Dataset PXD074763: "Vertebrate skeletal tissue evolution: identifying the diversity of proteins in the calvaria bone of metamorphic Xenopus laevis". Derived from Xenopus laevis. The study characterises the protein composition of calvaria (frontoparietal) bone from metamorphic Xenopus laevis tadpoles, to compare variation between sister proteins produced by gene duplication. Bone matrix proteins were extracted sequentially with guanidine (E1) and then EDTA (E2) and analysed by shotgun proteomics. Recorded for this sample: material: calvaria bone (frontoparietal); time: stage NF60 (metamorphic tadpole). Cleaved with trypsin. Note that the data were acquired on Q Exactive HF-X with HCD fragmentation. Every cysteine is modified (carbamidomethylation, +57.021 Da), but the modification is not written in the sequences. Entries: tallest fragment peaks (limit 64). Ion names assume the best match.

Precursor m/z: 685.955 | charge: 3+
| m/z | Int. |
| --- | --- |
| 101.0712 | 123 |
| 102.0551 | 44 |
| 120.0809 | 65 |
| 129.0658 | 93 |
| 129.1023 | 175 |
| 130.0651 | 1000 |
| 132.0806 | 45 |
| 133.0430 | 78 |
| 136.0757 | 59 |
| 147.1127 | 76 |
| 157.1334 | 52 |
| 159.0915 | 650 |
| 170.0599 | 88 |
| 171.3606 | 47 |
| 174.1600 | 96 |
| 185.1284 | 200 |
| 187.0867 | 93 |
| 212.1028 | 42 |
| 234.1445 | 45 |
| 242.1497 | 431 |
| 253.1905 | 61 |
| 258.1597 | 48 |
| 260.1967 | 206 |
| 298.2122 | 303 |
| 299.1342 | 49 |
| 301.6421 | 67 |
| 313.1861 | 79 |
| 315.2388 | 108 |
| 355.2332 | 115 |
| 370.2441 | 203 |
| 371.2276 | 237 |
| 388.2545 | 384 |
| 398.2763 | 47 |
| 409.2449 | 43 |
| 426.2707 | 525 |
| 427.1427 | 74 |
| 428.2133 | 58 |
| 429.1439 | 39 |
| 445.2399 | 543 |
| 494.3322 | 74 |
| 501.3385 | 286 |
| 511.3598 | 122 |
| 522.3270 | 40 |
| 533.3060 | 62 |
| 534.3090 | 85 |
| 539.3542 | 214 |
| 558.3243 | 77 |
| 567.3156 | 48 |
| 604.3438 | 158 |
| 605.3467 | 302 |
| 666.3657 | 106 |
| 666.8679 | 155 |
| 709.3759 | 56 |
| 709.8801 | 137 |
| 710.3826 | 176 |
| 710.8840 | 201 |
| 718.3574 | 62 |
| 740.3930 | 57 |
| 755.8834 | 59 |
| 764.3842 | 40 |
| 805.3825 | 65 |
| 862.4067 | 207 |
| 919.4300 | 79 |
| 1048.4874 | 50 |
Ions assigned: a2 101.0712 | imm(E) 102.0551 | b2 129.0658 | y1-H2O 129.1023 | imm(C(cam)) 133.0430 | y1 147.1127 | imm(W) 159.0915 | y2 234.1445 | internal PNS 299.1342 | y4-NH3 428.2133 | y4 445.2399 | y5 558.3243 | y6 718.3574 | y7 805.3825 | y8 862.4067 | y9 1048.4874
Call: GASDCTEWTWGSCIPNSK - confident
Modified residues: only the fixed ones; Formula: C86H126N24O31S2; Matched intensity: 25%